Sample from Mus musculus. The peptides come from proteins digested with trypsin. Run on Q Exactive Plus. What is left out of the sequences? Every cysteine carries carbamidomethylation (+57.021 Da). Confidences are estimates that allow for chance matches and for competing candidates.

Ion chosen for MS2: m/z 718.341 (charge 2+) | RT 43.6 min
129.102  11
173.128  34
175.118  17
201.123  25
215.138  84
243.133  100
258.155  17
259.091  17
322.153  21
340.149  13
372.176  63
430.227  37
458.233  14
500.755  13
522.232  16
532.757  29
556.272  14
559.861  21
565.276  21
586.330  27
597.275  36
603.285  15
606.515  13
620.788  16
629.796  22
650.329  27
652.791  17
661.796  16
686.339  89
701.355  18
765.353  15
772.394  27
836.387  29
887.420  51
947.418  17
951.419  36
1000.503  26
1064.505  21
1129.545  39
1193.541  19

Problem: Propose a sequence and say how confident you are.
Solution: LEELDADKAEM[Oxidation]R, 99%

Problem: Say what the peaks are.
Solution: 175.118 (y1), 322.153 (y2), 522.232 (y4), 650.329 (y5), 765.353 (y6), 836.387 (y7), 951.419 (y8), 1064.505 (y9), 532.757 (y9(2+)), 1193.541 (y10), 597.275 (y10(2+)), 661.796 (y11(2+)), 243.133 (b2), 372.176 (b3), 258.155 (y2-CH4SO), 458.233 (y4-CH4SO), 586.330 (y5-CH4SO), 701.355 (y6-CH4SO), 772.394 (y7-CH4SO), 887.420 (y8-CH4SO), 1000.503 (y9-CH4SO), 500.755 (y9-CH4SO(2+)), 1129.545 (y10-CH4SO), 565.276 (y10-CH4SO(2+)), 629.796 (y11-CH4SO(2+)), 652.791 (y11-H2O(2+)), 215.138 (a2), 686.339 (p-CH4SO(2+)), 259.091 (int EE)

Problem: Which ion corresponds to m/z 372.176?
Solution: You are looking at b3 at m/z 372.176, which corresponds to the first 3 residues (LEE), charge 1+.